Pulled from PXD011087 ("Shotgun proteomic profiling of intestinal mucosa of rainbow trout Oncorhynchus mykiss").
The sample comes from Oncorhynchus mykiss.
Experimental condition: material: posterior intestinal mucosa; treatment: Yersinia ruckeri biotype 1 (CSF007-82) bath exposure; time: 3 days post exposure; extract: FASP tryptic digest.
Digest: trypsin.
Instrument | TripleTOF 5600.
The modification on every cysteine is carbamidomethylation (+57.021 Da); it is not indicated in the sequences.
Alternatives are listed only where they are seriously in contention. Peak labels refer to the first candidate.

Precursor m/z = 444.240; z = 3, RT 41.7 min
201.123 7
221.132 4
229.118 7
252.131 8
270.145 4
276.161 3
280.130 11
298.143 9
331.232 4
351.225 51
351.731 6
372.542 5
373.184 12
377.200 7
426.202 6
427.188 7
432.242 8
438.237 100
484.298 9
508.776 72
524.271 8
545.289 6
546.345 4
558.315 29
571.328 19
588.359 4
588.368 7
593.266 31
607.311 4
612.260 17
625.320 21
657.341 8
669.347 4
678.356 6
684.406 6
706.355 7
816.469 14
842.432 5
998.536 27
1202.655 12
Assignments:
y5: 588.359
y6(2+) +I: 351.225
y7 +D: 816.469
y9(2+) +EA: 508.776
y10(2+) +V: 558.315
y10(3+): 372.542
y11 +S: 1202.655
y4-NH3: 484.298
y5-NH3: 571.328
y9-H2O: 998.536
b3-NH3: 298.143
b4-H2O: 426.202
b4-NH3: 427.188
b6-H2O: 612.260
precursor-H2O(3+): 438.237
int. IS: 201.123
int. VE: 229.118
Proposed peptide: QSVEADISGLRR (99%)
Formula: C54H95N19O20; Intensity explained: 68%; Bond coverage: 6 of 11; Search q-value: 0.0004; Neutral mass: 1329.698 Da